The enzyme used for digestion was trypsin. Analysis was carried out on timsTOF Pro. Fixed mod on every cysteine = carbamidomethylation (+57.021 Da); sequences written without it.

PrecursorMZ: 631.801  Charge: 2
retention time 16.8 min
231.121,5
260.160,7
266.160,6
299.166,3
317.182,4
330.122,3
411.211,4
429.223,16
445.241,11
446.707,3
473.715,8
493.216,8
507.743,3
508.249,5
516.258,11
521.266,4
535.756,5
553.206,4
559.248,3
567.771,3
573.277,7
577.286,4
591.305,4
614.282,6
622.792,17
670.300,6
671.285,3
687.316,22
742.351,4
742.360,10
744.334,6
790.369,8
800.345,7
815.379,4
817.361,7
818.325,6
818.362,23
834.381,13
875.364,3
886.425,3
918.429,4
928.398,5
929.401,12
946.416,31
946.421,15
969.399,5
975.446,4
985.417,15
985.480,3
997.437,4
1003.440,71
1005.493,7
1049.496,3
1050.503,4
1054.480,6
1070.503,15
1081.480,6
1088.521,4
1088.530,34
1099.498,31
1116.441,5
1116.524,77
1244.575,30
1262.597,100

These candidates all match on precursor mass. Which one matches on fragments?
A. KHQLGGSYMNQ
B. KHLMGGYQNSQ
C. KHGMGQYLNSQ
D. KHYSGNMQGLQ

Candidate D. Match counts for b and y ions: 3 for A, 3 for B, 3 for C and 15 for D.

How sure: 0.99
Fragment assignments:
260.160 → y2
266.160 → b2
317.182 → y3
411.211 → b3-H2O
429.223 → b3
445.241 → y4
473.715 → b8^2
493.216 → b9-H2O^2
516.258 → b4
559.248 → y5-NH3
573.277 → b5
622.792 → parent-H2O^2
670.300 → b6-NH3
687.316 → b6
790.369 → a7
800.345 → b7-H2O
817.361 → y8-NH3
818.362 → b7
834.381 → y8
918.429 → a8
928.398 → b8-H2O
929.401 → b8-NH3
946.421 → b8
975.446 → a9
985.417 → b9-H2O
997.437 → y9
1003.440 → b9
1088.530 → a10
1099.498 → b10-NH3
1116.524 → b10
1262.597 → parent